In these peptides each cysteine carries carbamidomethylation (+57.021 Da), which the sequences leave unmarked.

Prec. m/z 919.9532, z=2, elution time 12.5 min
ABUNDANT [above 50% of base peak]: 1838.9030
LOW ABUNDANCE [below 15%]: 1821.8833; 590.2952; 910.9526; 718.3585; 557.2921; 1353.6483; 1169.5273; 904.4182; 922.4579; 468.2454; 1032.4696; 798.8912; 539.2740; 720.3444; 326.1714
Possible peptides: {"ELTAAALHQADQPSGAMK": "90%"}
Chemical formula: C77H127N23O27S | Bonds covered: 8 of 17 | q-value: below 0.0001 | Source protein: Cytochrome C family protein (Amuc_0379, B2UNA6) | Taxon: Akkermansia muciniphila | Measured neutral mass: 1837.892 Da
Annotated peaks: 326.1714 b3-H2O; 468.2454 b9++; 539.2740 b6-H2O; 557.2921 b6; 590.2952 y6; 718.3585 y7; 798.8912 y16++; 904.4182 y9; 910.9526 precursor-H2O++; 1032.4696 y10; 1169.5273 y11; 1353.6483 y13; 1838.9030 precursor

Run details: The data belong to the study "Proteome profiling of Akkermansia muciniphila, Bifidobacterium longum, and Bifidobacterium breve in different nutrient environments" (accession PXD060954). The sample was taken from Akkermansia muciniphila ATCC BAA-835. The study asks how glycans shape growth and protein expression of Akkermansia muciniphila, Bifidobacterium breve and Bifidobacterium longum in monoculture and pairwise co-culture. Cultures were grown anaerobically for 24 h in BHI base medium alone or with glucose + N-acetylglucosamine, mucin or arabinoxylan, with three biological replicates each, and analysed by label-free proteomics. Cell pellets lysed in 8 M urea, reduced, FASP alkylation and trypsin digestion, C18 ZipTip desalting; nanoElute C18 (25 cm Aurora) separation on a timsTOF Pro in positive DDA-PASEF mode; spectral counting (NSAF) quantification. Sample details: strain: ATCC BAA-835; treatment: monoculture; medium: BHI base medium; material: cell pellet; time: 24 h. The proteins were cleaved with trypsin. The instrument in this experiment was timsTOF Pro.